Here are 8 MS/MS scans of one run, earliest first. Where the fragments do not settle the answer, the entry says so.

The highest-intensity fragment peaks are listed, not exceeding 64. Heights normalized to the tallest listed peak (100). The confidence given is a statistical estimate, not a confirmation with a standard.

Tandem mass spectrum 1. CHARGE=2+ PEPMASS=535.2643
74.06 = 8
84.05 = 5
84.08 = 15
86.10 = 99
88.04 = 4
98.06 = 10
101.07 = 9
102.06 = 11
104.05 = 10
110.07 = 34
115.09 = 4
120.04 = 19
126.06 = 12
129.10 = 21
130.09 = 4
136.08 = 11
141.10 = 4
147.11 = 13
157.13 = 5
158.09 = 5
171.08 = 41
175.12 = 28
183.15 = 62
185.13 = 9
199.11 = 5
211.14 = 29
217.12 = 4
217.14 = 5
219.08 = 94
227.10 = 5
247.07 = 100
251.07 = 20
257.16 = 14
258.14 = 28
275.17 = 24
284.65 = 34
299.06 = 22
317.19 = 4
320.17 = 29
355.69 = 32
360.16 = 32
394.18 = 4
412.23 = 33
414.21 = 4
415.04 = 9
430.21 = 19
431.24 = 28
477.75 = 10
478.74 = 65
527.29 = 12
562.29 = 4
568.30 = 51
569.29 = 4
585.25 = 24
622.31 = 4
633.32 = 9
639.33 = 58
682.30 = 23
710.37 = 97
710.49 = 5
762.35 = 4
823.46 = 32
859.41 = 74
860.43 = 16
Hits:
* DMLAAHNAAR (prob. 0.99)
Chemical formula: C43H72N16O14S | Bond coverage: 7 of 9
Fragment annotation: 86.10 [imm(L/I)]; 88.04 [a1]; 104.05 [imm(M)]; 110.07 [imm(H)]; 157.13 [int. LA-CO]; 158.09 [y1-NH3]; 175.12 [y1]; 185.13 [int. LA]; 219.08 [a2]; 247.07 [b2]; 284.65 [y5 2+]; 317.19 [y3]; 320.17 [y6 2+]; 355.69 [y7 2+]; 360.16 [b3]; 394.18 [int. AAHN]; 412.23 [y8 2+]; 414.21 [y4-NH3]; 477.75 [y9 2+]; 568.30 [y5]; 622.31 [y6-NH3]; 639.33 [y6]; 710.37 [y7]; 823.46 [y8]

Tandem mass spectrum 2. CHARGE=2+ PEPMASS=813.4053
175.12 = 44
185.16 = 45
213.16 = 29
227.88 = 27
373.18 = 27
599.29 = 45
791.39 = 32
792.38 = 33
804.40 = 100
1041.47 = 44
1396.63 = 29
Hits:
* IVSERSYMQAANTR (prob. 0.90)
Chemical formula: C67H112N22O23S | Bond coverage: 4 of 13
Fragment annotation: 175.12 [y1]; 185.16 [a2]; 213.16 [b2]; 373.18 [y3-NH3]; 599.29 [y10 2+]; 804.40 [p-H2O 2+]; 1041.47 [y9]; 1396.63 [y12-NH3]

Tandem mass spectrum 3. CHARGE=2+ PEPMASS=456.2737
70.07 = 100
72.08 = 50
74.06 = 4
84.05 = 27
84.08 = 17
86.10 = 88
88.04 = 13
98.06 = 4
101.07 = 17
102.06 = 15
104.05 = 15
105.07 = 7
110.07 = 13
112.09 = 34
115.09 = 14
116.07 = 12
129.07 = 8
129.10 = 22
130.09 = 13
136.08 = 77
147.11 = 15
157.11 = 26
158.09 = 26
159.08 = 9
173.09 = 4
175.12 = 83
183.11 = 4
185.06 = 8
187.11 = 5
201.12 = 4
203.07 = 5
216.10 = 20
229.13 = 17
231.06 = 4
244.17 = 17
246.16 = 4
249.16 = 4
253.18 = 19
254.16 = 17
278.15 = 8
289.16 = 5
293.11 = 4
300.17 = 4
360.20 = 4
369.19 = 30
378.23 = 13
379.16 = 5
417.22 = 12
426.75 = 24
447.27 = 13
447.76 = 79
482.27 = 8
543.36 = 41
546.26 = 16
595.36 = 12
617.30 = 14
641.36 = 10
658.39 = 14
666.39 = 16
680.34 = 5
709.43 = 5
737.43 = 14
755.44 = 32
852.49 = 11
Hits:
* RPDILAAR (prob. 0.99)
Chemical formula: C39H70N14O11 | Bond coverage: 7 of 7
Fragment annotation: 70.07 [imm(P)]; 86.10 [imm(L/I)]; 88.04 [imm(D)]; 112.09 [imm(R-NH3)]; 157.11 [y1-H2O]; 158.09 [y1-NH3]; 175.12 [y1]; 229.13 [y2-NH3]; 246.16 [y2]; 254.16 [b2]; 300.17 [y3-NH3]; 369.19 [b3]; 378.23 [y7 2+]; 447.27 [p-H2O 2+]; 447.76 [p-NH3 2+]; 482.27 [b4]; 543.36 [y5]; 595.36 [b5]; 641.36 [y6-NH3]; 658.39 [y6]; 666.39 [b6]; 709.43 [a7]; 737.43 [b7]; 755.44 [y7]

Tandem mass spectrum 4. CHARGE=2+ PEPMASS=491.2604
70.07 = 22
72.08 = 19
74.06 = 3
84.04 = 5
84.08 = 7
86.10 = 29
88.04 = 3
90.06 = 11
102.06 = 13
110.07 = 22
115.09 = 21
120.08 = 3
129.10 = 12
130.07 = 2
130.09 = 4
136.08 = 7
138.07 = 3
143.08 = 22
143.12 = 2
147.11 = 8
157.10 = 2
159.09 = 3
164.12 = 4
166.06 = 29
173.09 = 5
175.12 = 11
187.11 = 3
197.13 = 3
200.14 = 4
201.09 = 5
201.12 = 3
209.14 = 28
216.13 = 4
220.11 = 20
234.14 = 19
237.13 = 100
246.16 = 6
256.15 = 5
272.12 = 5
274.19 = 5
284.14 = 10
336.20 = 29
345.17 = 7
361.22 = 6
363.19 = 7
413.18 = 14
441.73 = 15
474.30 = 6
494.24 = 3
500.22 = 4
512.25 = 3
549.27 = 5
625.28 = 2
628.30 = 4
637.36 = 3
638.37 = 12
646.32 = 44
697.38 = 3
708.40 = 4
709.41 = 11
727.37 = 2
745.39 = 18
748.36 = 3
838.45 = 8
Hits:
* VHVPWESK (prob. 0.99)
Chemical formula: C46H68N12O12 | Bond coverage: 7 of 7
Fragment annotation: 70.07 [imm(P)]; 72.08 [imm(V)]; 84.04 [imm(E-H2O)]; 84.08 [imm(K-NH3)]; 102.06 [imm(E)]; 110.07 [imm(H)]; 129.10 [y1-H2O]; 130.09 [y1-NH3]; 147.11 [y1]; 159.09 [imm(W)]; 197.13 [int. VP]; 209.14 [a2]; 216.13 [y2-H2O]; 234.14 [y2]; 237.13 [b2]; 256.15 [int. PW-CO]; 284.14 [int. PW]; 336.20 [b3]; 345.17 [y3-H2O]; 363.19 [y3]; 413.18 [int. PWE]; 441.73 [y7 2+]; 500.22 [int. PWES]; 512.25 [int. VPWE]; 549.27 [y4]; 646.32 [y5]; 745.39 [y6]
Probable second peptide in the scan: AAEAYLSVR, charge 2, m/z 490.26; its peaks: 143.08 [b2]; 175.12 [y1]; 272.12 [b3]; 274.19 [y2]; 361.22 [y3]; 474.30 [y4]; 637.36 [y5]; 708.40 [y6]

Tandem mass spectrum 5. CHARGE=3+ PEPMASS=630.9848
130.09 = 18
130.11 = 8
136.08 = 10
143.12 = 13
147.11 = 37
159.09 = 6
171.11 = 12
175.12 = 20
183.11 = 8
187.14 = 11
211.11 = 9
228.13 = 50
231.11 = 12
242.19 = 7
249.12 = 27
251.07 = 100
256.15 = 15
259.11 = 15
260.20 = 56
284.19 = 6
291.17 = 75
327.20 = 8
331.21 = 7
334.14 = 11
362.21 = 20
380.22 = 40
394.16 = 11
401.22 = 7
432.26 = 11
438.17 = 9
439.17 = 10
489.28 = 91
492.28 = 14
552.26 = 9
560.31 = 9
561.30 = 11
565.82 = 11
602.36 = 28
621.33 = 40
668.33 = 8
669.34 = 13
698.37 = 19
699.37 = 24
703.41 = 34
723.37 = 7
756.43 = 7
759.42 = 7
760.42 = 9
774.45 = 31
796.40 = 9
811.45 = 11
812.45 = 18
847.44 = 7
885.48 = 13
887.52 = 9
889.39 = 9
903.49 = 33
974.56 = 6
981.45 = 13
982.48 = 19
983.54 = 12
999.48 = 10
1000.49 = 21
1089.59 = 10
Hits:
* LNVSSSEDGVEATIGTGVR (prob. 0.99)
Chemical formula: C77H131N23O32 | Bond coverage: 11 of 18
Fragment annotation: 175.12 [y1]; 211.11 [b2-NH3]; 228.13 [b2]; 327.20 [b3]; 331.21 [y3]; 432.26 [y4]; 489.28 [y5]; 602.36 [y6]; 703.41 [y7]; 756.43 [y8-H2O]; 774.45 [y8]; 885.48 [y9-H2O]; 889.39 [b9]; 903.49 [y9]

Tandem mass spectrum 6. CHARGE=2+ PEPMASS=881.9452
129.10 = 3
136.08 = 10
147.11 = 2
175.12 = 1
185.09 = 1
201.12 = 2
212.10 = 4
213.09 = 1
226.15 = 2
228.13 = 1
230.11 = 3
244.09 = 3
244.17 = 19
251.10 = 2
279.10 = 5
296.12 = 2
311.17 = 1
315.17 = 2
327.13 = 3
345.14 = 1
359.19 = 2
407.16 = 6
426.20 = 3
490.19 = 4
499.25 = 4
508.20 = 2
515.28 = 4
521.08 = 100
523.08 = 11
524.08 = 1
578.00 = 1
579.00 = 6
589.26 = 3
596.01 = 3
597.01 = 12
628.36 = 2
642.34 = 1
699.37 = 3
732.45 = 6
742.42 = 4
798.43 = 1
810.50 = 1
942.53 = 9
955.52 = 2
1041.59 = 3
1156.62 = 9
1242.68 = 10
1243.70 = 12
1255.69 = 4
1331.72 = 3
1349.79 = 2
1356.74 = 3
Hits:
* YDQTVDVSINLGVDPK (prob. 0.99)
Chemical formula: C77H123N19O28 | Bond coverage: 11 of 15
Fragment annotation: 129.10 [y1-H2O]; 136.08 [imm(Y)]; 147.11 [y1]; 226.15 [y2-H2O]; 244.17 [y2]; 251.10 [a2]; 279.10 [b2]; 315.17 [int. SIN]; 327.13 [int. DQT-H2O]; 345.14 [int. DQT]; 359.19 [y3]; 407.16 [b3]; 490.19 [b4-H2O]; 508.20 [b4]; 515.28 [y5]; 589.26 [b5-H2O]; 628.36 [y6]; 942.53 [y9]; 1041.59 [y10]; 1156.62 [y11]; 1255.69 [y12]; 1356.74 [y13]

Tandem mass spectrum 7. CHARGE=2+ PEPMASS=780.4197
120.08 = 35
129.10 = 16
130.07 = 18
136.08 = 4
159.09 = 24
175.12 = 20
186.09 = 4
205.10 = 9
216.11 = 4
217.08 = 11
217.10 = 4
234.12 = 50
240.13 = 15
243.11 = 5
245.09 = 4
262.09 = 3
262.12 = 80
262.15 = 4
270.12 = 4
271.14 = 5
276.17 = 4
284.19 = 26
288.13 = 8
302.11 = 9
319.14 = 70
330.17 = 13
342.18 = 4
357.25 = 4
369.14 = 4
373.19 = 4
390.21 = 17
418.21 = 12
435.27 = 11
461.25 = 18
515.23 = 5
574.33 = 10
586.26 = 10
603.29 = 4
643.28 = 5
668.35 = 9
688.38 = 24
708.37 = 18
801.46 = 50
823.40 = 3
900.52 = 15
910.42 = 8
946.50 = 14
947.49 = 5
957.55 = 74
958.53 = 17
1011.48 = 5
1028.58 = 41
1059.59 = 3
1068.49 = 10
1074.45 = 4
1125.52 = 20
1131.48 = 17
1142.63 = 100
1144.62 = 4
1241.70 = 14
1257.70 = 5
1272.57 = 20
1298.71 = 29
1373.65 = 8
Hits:
* NFGVNAGVLNLANTR (prob. 0.50)
* NFGVNAGVLNIANTR (prob. 0.50)
Fragment annotation (first sequence): 120.08 [imm(F)]; 175.12 [y1]; 186.09 [int. NA]; 205.10 [int. FG]; 234.12 [a2]; 243.11 [int. NAG]; 245.09 [b2-NH3]; 262.12 [b2]; 271.14 [int. GVN]; 276.17 [y2]; 302.11 [b3-NH3]; 319.14 [b3]; 342.18 [int. GVNA]; 373.19 [y3-NH3]; 390.21 [y3]; 418.21 [b4]; 461.25 [y4]; 515.23 [b5-NH3]; 574.33 [y5]; 586.26 [b6-NH3]; 603.29 [b6]; 643.28 [b7-NH3]; 688.38 [y6]; 801.46 [y7]; 900.52 [y8]; 957.55 [y9]; 1028.58 [y10]; 1142.63 [y11]; 1241.70 [y12]; 1298.71 [y13]
Probable second peptide in the scan: WTFGGTSDGTDFIR, charge 2, m/z 780.36; its peaks: 288.13 [b2]; 435.27 [y3]; 708.37 [y6]; 823.40 [y7]; 910.42 [y8]; 1011.48 [y9]; 1068.49 [y10]; 1125.52 [y11]

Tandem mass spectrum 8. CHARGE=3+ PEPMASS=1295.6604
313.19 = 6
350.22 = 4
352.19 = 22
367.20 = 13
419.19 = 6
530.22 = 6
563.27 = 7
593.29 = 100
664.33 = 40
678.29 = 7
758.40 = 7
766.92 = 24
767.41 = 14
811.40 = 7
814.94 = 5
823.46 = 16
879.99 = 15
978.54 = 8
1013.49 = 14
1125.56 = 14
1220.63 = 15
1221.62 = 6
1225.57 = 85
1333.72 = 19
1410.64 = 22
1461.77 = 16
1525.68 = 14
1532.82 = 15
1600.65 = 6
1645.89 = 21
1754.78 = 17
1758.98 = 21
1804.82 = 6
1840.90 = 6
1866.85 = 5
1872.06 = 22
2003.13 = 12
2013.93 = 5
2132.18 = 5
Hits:
* VLHVGSGSLGAQNIQALLLMQTQDGQPDTTFAPEGYK (prob. 0.99)
Chemical formula: C170H270N46O56S | Bond coverage: 19 of 36
Fragment annotation: 313.19 [int. IQA]; 350.22 [b3]; 367.20 [y3]; 593.29 [y5]; 664.33 [y6]; 758.40 [b16-NH3 2+]; 766.92 [b16 2+]; 811.40 [y7]; 814.94 [b17-NH3 2+]; 823.46 [b17 2+]; 879.99 [b18 2+]; 978.54 [b11]; 1013.49 [y9]; 1220.63 [b13]; 1225.57 [y11]; 1333.72 [b14]; 1410.64 [y13]; 1461.77 [b15]; 1525.68 [y14]; 1532.82 [b16]; 1645.89 [b17]; 1754.78 [y16]; 1758.98 [b18]; 1872.06 [b19]; 2003.13 [b20]

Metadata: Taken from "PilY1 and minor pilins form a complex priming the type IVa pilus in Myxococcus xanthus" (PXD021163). Biological source: Myxococcus xanthus DK 1622. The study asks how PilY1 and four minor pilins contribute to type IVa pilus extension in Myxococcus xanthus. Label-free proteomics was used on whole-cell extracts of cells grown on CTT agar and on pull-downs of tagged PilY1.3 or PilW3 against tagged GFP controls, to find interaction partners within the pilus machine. Conditions of this sample: strain: DK1622 derivative. The proteins were cleaved with trypsin. Instrument used: Q Exactive.